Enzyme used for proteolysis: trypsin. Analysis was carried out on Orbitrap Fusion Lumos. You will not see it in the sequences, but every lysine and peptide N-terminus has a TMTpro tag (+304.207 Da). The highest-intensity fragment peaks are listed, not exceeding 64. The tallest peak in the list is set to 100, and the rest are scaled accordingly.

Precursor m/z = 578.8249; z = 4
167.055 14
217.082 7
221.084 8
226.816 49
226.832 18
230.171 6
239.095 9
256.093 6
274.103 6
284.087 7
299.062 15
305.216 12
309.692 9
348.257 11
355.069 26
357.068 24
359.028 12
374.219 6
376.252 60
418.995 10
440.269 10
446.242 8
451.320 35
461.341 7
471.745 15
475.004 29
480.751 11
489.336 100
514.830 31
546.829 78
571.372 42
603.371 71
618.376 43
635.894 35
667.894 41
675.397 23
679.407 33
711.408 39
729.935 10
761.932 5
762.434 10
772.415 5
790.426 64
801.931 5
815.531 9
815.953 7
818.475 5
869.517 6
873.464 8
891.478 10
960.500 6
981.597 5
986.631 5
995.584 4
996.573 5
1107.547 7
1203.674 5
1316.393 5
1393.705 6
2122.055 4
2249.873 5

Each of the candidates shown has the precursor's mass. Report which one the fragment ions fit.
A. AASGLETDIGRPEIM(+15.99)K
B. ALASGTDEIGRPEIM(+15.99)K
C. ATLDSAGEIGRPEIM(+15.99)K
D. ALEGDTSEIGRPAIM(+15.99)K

Answer: D (ALEGDTSEIGRPAIM(+15.99)K). Count of matched b and y ions: 2 for A, 3 for B, 2 for C and 14 for D.

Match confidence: 99%
Fragment assignments: internal-DT at 217.082 | internal-GDT-18 at 256.093 | internal-GDT at 274.103 | intact tag at 305.216 | a1 at 348.257 | b1 at 376.252 | y5(2+) at 440.269 | y1 at 451.320 | a2 at 461.341 | b2 at 489.336 | y7-64(2+) at 514.830 | y7(2+) at 546.829 | y8-64(2+) at 571.372 | y8(2+) at 603.371 | b3 at 618.376 | y9-64(2+) at 635.894 | y9(2+) at 667.894 | b4 at 675.397 | y10-64(2+) at 679.407 | y10(2+) at 711.408 | y11-64(2+) at 729.935 | y11(2+) at 761.932 | a5 at 762.434 | b5-18 at 772.415 | b5 at 790.426 | y5-64 at 815.531 | b6-18 at 873.464 | b6 at 891.478 | b7-18 at 960.500 | b8 at 1107.547